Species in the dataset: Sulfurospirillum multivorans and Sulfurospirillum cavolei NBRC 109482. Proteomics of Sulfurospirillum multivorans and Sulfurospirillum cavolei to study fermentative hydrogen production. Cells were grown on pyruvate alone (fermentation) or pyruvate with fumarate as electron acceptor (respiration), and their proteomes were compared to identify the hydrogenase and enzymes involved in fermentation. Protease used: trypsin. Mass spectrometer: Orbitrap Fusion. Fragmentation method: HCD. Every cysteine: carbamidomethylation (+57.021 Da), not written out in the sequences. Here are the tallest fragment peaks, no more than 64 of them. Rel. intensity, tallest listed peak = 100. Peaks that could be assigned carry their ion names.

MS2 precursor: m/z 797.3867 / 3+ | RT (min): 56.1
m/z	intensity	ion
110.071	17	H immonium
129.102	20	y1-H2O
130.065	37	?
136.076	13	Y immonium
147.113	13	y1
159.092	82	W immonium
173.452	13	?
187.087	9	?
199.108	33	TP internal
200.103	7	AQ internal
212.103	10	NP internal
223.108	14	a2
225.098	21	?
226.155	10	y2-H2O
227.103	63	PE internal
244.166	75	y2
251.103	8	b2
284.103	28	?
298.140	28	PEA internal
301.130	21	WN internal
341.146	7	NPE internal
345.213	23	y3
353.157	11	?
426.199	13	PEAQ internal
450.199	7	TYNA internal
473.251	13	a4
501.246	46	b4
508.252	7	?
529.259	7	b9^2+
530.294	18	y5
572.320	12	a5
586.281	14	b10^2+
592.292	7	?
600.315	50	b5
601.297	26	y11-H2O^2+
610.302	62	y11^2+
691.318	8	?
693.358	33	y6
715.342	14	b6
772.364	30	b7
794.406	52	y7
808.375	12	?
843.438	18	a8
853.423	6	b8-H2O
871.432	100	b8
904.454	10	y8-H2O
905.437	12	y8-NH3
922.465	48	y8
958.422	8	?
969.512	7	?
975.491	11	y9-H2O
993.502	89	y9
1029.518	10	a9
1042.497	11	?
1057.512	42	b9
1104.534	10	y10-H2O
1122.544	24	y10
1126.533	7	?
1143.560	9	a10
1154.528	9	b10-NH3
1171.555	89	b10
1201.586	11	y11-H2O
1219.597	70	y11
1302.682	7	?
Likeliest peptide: SYLHVN(deam)GVWNPEAQTYNATPK (prob. 98%)
Mods: deamidation on N6
Theoretical neutral mass: 2389.1339 Da
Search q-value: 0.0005
Protein match: Carbamoyl phosphate synthase small chain (carA, A0AA86E0F3)
Taxon: Sulfurospirillum multivorans
Order not fixed by the main ion series: S1-Y2, L3-H4, N17-A18